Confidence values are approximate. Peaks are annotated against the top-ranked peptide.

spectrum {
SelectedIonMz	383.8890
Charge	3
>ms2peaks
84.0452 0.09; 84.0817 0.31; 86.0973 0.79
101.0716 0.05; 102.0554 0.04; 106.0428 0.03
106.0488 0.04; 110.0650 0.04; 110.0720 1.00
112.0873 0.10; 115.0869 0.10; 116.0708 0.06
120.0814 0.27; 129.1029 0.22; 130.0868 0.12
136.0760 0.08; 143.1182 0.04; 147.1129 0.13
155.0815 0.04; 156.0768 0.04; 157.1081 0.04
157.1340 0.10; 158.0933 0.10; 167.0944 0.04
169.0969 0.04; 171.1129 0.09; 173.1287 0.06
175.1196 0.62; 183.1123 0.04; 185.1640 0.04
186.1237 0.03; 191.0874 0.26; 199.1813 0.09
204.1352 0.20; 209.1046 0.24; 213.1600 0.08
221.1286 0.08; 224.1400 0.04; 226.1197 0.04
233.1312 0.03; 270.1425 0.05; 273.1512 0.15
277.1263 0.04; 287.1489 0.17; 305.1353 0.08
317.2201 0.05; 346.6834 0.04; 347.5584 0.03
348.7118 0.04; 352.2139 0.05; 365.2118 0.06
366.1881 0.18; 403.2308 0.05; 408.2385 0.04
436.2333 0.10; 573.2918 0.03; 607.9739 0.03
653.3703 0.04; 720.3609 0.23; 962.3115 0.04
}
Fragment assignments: y1 +K (147.1129) | y2 +G (204.1352) | y3 +I (317.2201) | b2 +HA (209.1046) | b4 +NL (436.2333) | b5 +H (573.2918) | b5^2+ (287.1489) | b6 +F (720.3609) | y1-H2O (129.1029) | y1-NH3 (130.0868) | y2-H2O (186.1237) | b3-H2O (305.1353) | a4 (408.2385) | internal-IG-CO (143.1182) | internal-IG (171.1129) | K-NH3 immonium (84.0817) | L/I immonium (86.0973) | H immonium (110.0720) | F immonium (120.0814)
Assignment: HANLHFIIGK (firm, 99%)
Mods: none
Molecular formula: C54H84N16O12
Theoretical neutral mass: 1148.6455 Da
Matched intensity: 56%
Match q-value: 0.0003
Protein: Large ribosomal subunit protein uL1 (rplA, A0ABY3Z420)
Residues: 167-176
Organism: Streptomyces rimosus
Order taken from the database: H1-A2, N3-L4

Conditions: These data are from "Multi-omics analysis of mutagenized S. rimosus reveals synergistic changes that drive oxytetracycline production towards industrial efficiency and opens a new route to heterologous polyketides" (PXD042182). Sample: Streptomyces rimosus subsp. rimosus. The sample: material: cells. The peptides result from digestion with trypsin. Instrument = Q Exactive HF. Charge deconvolution was applied to those fragments whose charge was readable.